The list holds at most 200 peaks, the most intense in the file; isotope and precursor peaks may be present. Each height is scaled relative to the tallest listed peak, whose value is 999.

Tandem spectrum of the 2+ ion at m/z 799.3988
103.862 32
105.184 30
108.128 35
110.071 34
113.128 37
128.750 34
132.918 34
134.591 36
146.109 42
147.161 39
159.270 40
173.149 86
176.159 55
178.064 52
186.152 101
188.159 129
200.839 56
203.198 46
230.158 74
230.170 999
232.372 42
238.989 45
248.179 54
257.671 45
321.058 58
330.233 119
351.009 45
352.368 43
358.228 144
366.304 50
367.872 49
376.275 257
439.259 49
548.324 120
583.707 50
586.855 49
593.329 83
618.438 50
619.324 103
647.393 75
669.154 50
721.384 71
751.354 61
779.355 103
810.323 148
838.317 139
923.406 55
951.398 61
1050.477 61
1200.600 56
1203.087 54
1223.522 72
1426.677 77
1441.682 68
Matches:
#1 (tmt)-QC(cam)C(cam)C(cam)IVGDK(tmt) | 0.99
Mods: a TMT 6/10/11-plex tag on the N-terminus, carbamidomethylation on C2, carbamidomethylation on C3, carbamidomethylation on C4 and a TMT 6/10/11-plex tag on K9
Molecular formula: C59[13C]8H114N16[15N]2O20S3
Calculated monoisotopic mass: 1596.7828 Da
Error: +0.2 ppm
Bond coverage: 5 of 8
Source protein: Kelch domain-containing protein 3 (KLHDC3, Q9BQ90)
Position in protein: 294-302
Organism: Homo sapiens
Order not fixed by the main ion series: G7-D8
Assignments:
tag ion	230.170
a1	330.233
b1	358.228
y1	376.275
y3	548.324
y4	647.393
a4	810.323
b4	838.317
a5	923.406
b5	951.398
b6	1050.477

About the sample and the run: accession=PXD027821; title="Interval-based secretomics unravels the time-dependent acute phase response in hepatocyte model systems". The sample is from Homo sapiens. The sample: material: secretome (cell culture supernatant). The proteins had been digested by trypsin. The measurements were made on Q Exactive.